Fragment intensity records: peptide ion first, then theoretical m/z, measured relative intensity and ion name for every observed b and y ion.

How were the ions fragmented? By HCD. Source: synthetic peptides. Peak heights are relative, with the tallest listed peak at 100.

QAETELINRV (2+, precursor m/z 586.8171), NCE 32
118.086; 3 "y1"
200.103; 26 "b2"
274.187; 8 "y2"
307.703; 2 "y5 2+"
329.146; 15 "b3"
388.230; 53 "y3"
501.314; 80 "y4"
528.278; 49 "b9 2+"
614.398; 100 "y5"
743.441; 65 "y6"
844.489; 83 "y7"
973.531; 95 "y8"
1044.568; 27 "y9"

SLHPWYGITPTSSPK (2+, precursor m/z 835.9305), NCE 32
147.113; 5 "y1"
244.166; 28 "y2"
331.198; 8 "y3"
338.182; 100 "b3"
418.230; 4 "y4"
421.203; 1 "b7 2+"
435.235; 3 "b4"
519.277; 1 "y5"
528.269; 1 "b9 2+"
616.330; 42 "y6"
621.314; 5 "b5"
667.343; 9 "y12 2+"
717.378; 19 "y7"
735.872; 7 "y13 2+"
784.378; 4 "b6"
830.462; 4 "y8"
841.399; 2 "b7"
887.483; 24 "y9"
954.483; 5 "b8"
1050.547; 28 "y10"
1055.531; 6 "b9"
1236.626; 16 "y11"
1333.679; 88 "y12"
1427.695; 2 "b13"

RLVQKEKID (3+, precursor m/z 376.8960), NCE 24
134.045; 70 "y1"
247.129; 9 "y2"
249.163; 4 "b4 2+"
270.192; 59 "b2"
316.684; 12 "y5 2+"
369.261; 100 "b3"
375.224; 19 "y3"
377.732; 11 "b6 2+"
380.714; 4 "y6 2+"
441.780; 42 "b7 2+"
497.319; 47 "b4"
498.322; 56 "b8 2+"
504.266; 39 "y4"
625.414; 9 "b5"
632.361; 35 "y5"
754.457; 10 "b6"
760.420; 2 "y6"

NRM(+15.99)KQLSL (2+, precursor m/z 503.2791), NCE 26
219.134; 40 "y2"
394.216; 100 "b6 2+"
437.732; 80 "b7 2+"
546.282; 20 "b4"
674.340; 40 "b5"
787.424; 20 "b6"